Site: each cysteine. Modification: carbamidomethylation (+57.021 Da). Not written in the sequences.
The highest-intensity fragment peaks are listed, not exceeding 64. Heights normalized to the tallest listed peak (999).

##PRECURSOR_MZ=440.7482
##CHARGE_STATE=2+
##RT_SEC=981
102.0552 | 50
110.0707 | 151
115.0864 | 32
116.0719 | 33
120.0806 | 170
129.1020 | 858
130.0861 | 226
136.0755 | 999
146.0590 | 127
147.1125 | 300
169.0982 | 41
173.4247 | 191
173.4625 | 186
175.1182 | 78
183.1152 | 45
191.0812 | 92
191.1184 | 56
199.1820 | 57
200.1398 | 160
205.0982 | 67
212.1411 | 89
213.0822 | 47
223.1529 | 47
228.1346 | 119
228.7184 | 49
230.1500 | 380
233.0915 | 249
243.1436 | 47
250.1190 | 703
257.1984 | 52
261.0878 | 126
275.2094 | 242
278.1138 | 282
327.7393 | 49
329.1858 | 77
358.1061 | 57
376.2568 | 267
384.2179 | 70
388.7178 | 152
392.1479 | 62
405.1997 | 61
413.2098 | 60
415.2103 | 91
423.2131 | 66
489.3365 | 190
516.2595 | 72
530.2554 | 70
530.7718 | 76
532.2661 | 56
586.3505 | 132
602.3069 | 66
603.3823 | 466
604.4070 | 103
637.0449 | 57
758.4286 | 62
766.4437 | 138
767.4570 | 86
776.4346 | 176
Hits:
* NYNITKK (0.99)
Error: +0.5 ppm | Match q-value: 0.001 | Species: Fusobacterium nucleatum | Order taken from the database: none
Identified fragments: 129.1020 (y1-18), 130.0861 (y1-17), 136.0755 (imm Y), 147.1125 (y1), 200.1398 (internal NI-28), 212.1411 (internal TK-18), 228.1346 (internal NI), 230.1500 (internal TK), 250.1190 (a2), 257.1984 (y2-18), 261.0878 (b2-17), 275.2094 (y2), 278.1138 (b2), 376.2568 (y3), 489.3365 (y4), 586.3505 (y5-17), 603.3823 (y5), 766.4437 (y6)

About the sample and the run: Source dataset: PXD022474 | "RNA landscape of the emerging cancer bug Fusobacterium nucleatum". The analysed material came from Fusobacterium nucleatum subsp. nucleatum ATCC 23726. The sample: strain: ATCC 23726. Proteins were cut into peptides with trypsin. The mass spectrometer used was Orbitrap Fusion, with HCD as the fragmentation method.